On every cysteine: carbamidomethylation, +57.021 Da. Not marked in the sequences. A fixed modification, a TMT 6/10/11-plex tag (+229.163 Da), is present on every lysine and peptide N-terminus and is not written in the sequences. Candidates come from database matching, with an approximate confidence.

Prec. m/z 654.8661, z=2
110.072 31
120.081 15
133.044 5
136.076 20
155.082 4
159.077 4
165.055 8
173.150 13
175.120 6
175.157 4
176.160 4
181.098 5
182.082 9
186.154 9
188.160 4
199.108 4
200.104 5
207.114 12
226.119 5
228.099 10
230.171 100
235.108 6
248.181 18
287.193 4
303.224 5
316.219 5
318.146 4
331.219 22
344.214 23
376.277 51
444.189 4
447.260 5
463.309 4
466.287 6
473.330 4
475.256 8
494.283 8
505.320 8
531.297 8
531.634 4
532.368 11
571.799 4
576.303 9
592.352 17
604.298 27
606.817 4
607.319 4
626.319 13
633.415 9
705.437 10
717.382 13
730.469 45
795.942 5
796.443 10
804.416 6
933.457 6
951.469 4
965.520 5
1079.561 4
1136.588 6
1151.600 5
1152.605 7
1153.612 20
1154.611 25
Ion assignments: 376.277 [y1 +K], 463.309 [y2 +S], 592.352 [y3 +E], 965.520 [y6 +MLE], 344.214 [b1 +N], 475.256 [b2 +M], 717.382 [b4 +LE], 933.457 [b6 +ES], 316.219 [a1], 447.260 [a2], 230.171 [whole tag]
Ranking:
#1 NMLEESK [favoured, 80%]
#2 NMEQ[+0.9840]TVK [outside chance, 10%]
More than one sequence is compatible with the scan.
Measured neutral mass: 1307.718 Da

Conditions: Origin (species): Mus musculus. Experimental condition: strain: C57BL/6J; material: pancreatic islets.